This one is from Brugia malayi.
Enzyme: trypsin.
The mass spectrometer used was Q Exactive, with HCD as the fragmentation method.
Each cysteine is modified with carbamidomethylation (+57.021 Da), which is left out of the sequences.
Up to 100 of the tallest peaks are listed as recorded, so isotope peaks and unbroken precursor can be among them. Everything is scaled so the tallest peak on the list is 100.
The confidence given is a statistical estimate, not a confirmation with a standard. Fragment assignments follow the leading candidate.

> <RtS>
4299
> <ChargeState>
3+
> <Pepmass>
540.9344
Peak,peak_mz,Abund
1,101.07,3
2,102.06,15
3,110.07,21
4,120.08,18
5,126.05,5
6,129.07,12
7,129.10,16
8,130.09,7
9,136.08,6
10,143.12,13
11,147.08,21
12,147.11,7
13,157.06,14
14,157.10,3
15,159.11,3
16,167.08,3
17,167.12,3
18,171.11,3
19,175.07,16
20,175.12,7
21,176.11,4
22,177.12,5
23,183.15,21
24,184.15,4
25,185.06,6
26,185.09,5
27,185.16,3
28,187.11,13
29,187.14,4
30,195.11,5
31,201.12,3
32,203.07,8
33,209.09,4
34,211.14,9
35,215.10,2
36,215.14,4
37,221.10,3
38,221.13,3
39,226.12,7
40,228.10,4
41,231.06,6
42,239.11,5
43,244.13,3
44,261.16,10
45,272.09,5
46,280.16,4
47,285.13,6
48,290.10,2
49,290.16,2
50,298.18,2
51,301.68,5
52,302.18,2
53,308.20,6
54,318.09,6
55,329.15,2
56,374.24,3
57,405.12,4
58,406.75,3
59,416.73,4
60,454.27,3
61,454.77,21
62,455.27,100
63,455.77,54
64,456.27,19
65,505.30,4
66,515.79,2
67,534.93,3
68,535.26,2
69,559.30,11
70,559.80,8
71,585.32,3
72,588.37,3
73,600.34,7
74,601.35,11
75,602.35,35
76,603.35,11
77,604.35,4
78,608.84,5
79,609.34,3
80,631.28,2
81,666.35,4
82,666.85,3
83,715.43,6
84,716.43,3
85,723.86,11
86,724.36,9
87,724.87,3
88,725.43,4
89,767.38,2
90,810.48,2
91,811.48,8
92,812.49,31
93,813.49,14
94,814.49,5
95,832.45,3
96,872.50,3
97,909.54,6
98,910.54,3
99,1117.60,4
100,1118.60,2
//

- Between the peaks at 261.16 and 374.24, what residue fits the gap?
  A difference of 113.08 is observed; it matches leucine or isoleucine (L/I), residue mass 113.08.

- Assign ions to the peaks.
  110.07 imm(H); 120.08 imm(F); 129.10 y1-18; 130.09 y1-17; 147.08 a2; 147.11 y1; 157.06 b2-18; 175.07 b2; 244.13 y2-17; 261.16 y2; 272.09 b3-18; 290.10 b3; 318.09 int SDD; 374.24 y3; 405.12 b4; 515.79 y9^2; 534.93 precursor-18^3; 535.26 precursor-18^3 isotope; 559.30 y10^2; 559.80 y10^2 isotope; 588.37 y5; 608.84 y11^2; 609.34 y11^2 isotope; 666.35 y12^2; 666.85 y12^2 isotope; 723.86 y13^2; 724.36 y13^2 isotope; 724.87 y13^2 2nd isotope; 725.43 y6; 767.38 y14^2; 872.50 y7; 1117.60 y10; 1118.60 y10 isotope

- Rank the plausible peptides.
  SSDDVSSAFHTLINK (high)

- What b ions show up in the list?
  b2, b3 and b4.

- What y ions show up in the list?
  y1, y2, y3, y5, y6, y7, y9, y10, y11, y12, y13 and y14.

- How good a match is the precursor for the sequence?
  Referenced to the computed m/z of 540.9336, the error is +1.4 ppm.

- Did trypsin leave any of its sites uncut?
  None.